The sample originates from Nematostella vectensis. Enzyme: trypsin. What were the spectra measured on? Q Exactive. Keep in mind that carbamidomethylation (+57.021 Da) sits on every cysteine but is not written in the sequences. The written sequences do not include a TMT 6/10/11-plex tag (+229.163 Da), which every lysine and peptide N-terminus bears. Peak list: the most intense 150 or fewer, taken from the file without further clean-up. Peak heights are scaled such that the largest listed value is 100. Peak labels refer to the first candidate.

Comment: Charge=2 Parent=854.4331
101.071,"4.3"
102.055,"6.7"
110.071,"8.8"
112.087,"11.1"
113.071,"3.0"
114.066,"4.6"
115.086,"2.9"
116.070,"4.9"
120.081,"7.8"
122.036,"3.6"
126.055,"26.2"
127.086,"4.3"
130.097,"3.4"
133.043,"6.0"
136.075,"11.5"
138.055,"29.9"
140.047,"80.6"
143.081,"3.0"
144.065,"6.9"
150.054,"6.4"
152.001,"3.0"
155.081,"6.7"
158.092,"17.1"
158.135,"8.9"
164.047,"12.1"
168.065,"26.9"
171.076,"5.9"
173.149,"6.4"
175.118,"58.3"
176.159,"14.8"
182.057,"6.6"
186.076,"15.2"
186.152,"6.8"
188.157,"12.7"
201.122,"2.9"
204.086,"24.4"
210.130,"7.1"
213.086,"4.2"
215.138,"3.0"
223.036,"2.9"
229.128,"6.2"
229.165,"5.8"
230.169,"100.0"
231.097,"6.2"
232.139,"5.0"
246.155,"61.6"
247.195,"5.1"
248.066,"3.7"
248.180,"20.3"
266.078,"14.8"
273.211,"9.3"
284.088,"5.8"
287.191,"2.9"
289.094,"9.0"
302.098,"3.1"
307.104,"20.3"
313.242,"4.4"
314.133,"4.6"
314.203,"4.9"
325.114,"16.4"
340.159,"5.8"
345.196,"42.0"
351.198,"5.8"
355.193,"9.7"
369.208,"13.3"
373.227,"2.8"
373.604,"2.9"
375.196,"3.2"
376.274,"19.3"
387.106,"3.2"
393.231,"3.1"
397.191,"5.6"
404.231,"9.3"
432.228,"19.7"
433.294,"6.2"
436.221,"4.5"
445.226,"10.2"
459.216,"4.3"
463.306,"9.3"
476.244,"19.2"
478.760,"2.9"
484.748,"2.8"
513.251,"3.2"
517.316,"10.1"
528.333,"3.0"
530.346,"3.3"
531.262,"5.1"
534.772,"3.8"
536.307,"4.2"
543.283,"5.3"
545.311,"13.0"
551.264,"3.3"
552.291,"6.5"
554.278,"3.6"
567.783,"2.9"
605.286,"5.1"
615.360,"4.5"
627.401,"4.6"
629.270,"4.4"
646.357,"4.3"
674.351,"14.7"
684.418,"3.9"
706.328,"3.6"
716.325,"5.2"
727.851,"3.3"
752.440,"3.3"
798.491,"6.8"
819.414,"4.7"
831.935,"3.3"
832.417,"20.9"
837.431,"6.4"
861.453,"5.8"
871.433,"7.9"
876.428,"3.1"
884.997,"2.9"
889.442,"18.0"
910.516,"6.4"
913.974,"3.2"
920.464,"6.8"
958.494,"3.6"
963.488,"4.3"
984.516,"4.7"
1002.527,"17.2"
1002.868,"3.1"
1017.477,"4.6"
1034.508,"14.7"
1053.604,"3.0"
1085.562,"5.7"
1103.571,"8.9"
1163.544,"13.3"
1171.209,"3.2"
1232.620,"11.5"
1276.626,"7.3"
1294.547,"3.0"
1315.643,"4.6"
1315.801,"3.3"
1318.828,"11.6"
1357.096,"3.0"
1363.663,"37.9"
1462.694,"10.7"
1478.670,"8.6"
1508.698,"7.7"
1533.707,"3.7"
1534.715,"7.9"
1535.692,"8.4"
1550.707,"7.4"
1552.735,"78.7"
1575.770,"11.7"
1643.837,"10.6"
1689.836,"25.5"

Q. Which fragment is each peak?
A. [(175.12, "y(1) +R"), (246.16, "y(2) +A"), (375.20, "y(3) +E"), (476.24, "y(4) +T"), (605.29, "y(5) +E"), (706.33, "y(6) +T"), (819.41, "y(7) +L"), (920.46, "y(8) +T"), (1034.51, "y(9) +N"), (1163.54, "y(10) +E"), (1276.63, "y(11) +L"), (1363.66, "y(12) +S"), (345.20, "b(1) +D"), (432.23, "b(2) +S"), (545.31, "b(3) +L"), (674.35, "b(4) +E"), (889.44, "b(6) +NT"), (1002.53, "b(7) +L"), (1103.57, "b(8) +T"), (1232.62, "b(9) +E"), (1462.69, "b(11) +TE"), (158.09, "y(1)-NH3"), (229.13, "y(2)-NH3"), (459.22, "y(4)-NH3"), (1017.48, "y(9)-NH3"), (871.43, "b(6)-H2O"), (984.52, "b(7)-H2O"), (1085.56, "b(8)-H2O"), (1315.64, "b(10)-H2O"), (404.23, "a(2)"), (517.32, "a(3)"), (646.36, "a(4)"), (861.45, "a(6)"), (445.23, "int. TLTE"), (102.06, "imm(E)"), (112.09, "imm(R-NH3)"), (230.17, "cleaved tag")]

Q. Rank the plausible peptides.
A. DSLENTLTETEAR [firm]

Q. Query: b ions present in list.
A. b1, b2, b3, b4, b6, b7, b8, b9 and b11.